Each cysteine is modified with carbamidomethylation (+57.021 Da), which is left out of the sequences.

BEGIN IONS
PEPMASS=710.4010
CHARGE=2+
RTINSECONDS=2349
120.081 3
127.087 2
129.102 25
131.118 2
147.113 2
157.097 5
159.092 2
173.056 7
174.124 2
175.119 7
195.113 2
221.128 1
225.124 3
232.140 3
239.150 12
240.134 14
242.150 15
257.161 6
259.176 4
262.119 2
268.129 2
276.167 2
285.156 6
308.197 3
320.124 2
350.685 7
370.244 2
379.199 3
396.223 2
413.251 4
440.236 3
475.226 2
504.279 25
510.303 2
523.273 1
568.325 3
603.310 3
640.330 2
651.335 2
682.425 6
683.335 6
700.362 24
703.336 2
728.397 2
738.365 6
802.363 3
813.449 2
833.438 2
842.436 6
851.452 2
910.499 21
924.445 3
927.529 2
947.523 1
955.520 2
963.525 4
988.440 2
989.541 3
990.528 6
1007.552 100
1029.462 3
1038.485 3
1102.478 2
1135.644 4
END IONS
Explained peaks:
129.10 → a1
157.10 → b1
175.12 → y1
195.11 → int PP
257.16 → a2
268.13 → b2-NH3
285.16 → b2
308.20 → int PPL
350.69 → y6++
396.22 → b3-NH3
413.25 → b3
504.28 → y9++
510.30 → b4
568.33 → y10++
603.31 → y5
683.34 → y6-NH3
700.36 → y6
813.45 → y7
910.50 → y8
989.54 → y9-H2O
990.53 → y9-NH3
1007.55 → y9
1135.64 → y10
Plausible peptides: {"(carb)-IQKPPLPPTTER": "99%"}
Modified residues: carbamylation on the N-terminus; Chemical formula: C63H106N18O19; Calculated mass: 1418.7882 Da; Matched intensity: 65%; From protein: Lymphocyte cytosolic protein 2 (LCP2, Q13094); Organism: Homo sapiens; Precursor neutral mass: 1418.787 Da; Order not shown by the fragments: P8-E11

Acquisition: The sample was prepared from Homo sapiens. The sample: clinical group: histologically normal; time: adult; material: CD4+ T cells; extract: basic reversed-phase peptide fractionation; method: basic reversed-phase fractionation, LTQ Orbitrap Elite; fraction: 06. Cleavage enzyme: trypsin. Fragmented by HCD.